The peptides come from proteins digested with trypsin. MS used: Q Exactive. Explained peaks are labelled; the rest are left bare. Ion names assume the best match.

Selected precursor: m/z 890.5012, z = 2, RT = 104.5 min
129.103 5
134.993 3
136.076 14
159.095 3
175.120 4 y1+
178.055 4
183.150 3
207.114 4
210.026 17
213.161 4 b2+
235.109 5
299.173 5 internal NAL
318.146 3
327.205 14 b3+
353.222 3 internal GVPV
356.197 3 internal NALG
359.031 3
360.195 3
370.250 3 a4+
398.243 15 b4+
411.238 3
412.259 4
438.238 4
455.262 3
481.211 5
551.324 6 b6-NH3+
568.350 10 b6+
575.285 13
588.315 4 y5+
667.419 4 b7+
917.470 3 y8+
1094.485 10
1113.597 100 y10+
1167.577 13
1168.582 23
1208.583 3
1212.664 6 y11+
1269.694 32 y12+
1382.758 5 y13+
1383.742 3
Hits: {"LVNALGVPVTVEGIENR": "near certain"}
Chemical formula: C78H134N22O25
Theoretical neutral mass: 1778.9890 Da
Precursor mass error: -0.7 ppm
Matched intensity: 59%
Observed mass: 1778.988 Da
Stretches of unproven order: L1-V2, P8-V9, T10-E12, G13-N16